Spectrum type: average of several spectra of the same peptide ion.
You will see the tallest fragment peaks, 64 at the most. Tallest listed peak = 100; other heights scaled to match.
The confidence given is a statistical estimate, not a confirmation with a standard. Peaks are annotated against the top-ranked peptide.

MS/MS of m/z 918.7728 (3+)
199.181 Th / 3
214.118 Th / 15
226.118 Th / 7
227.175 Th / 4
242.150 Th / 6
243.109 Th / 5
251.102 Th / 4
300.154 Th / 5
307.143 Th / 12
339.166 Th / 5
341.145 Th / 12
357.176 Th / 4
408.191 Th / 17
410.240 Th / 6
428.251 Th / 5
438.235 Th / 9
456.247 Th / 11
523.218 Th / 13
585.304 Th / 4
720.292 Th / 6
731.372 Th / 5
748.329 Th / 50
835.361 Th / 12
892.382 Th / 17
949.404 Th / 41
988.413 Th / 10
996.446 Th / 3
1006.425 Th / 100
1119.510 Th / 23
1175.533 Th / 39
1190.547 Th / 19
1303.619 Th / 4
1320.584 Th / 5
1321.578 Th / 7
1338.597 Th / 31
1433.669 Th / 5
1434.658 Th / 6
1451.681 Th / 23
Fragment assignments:
  307.143 y2 +C[Carbamidomethyl]K
  408.191 y3 +T
  523.218 y4 +D
  748.329 y6 +PQ
  835.361 y7 +S
  892.382 y8 +G
  949.404 y9 +G
  1006.425 y10 +G
  1119.510 y11 +I
  1190.547 y12 +A
  1303.619 y13 +I
  300.154 b3 +EGL
  357.176 b4 +G
  456.247 b5 +V
  731.372 b7 +FQ
  1175.533 b12
  1338.597 b13 +Y
  1451.681 b14 +L
  988.413 y10-H2O
  339.166 b4-H2O
  438.235 b5-H2O
  585.304 b6-H2O
  1320.584 b13-H2O
  1321.578 b13-NH3
  1433.669 b14-H2O
  1434.658 b14-NH3
  428.251 a5
  199.181 int(LI-CO)
  226.118 int(PQ)
  227.175 int(LI)
  242.150 int(AIG)
  243.109 int(QN)
  341.145 int(PQD)
Likeliest peptide: EGLGVFQNSGADYLIAIGGGSPQDTC[Carbamidomethyl]K [0.99]
Calculated mass: 2753.2967 Da
Matched intensity: 94%
Cleavages seen: 17 of 26
Organism: Escherichia coli
Residues the ladder does not order: E1-L3, F6-Q7, N8-D12, P22-Q23, C26-K27

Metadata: Taxonomy: Escherichia coli. Ions fragmented via HCD.